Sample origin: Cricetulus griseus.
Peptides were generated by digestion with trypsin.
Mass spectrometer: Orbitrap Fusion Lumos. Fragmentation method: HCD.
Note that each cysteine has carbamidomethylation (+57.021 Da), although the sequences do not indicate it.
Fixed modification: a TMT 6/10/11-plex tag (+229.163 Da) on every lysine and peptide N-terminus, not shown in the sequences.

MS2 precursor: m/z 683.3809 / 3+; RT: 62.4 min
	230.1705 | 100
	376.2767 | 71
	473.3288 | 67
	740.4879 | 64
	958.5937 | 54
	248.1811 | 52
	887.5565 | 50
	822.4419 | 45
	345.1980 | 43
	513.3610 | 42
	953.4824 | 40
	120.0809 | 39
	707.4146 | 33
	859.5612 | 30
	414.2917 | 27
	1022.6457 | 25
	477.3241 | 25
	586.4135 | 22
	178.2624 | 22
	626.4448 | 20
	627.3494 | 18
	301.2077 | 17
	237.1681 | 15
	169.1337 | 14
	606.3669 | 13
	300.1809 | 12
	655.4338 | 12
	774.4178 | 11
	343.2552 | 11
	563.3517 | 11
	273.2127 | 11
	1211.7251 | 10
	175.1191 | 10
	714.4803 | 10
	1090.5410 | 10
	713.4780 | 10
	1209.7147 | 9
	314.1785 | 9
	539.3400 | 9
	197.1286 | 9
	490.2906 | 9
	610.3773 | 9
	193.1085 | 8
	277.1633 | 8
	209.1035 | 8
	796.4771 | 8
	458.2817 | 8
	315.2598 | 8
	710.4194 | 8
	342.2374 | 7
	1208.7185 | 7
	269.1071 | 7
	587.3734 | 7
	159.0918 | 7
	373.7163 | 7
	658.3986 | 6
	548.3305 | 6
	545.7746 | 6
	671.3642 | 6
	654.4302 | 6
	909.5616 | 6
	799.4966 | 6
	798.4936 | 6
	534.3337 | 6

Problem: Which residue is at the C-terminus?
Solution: Lysine (K)

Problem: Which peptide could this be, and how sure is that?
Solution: ALVLGGFAHMDTETK (confident)

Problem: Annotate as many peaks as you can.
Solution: 230.1705 is intact tag | 376.2767 is y1 | 740.4879 is b6 | 958.5937 is b8 | 887.5565 is b7 | 822.4419 is y5 | 513.3610 is b3 | 953.4824 is y6 | 120.0809 is immonium F | 707.4146 is y4 | 859.5612 is a7 | 414.2917 is b2 | 477.3241 is y2 | 626.4448 is b4 | 301.2077 is b1 | 606.3669 is y3 | 273.2127 is a1 | 1090.5410 is y7 | 209.1035 is AH internal | 269.1071 is HM internal | 548.3305 is b9(2+) | 545.7746 is y7(2+) | 671.3642 is b11(2+)

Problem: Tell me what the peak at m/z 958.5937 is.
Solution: m/z 958.5937 is due to b8, that is, the first 8 residues (ALVLGGFA), charge 1+.

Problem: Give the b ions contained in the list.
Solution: b1, b2, b3, b4, b6, b7, b8, b9 and b11.

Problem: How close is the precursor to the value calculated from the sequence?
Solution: Referenced to the computed m/z of 683.3799, the error is +1.5 ppm.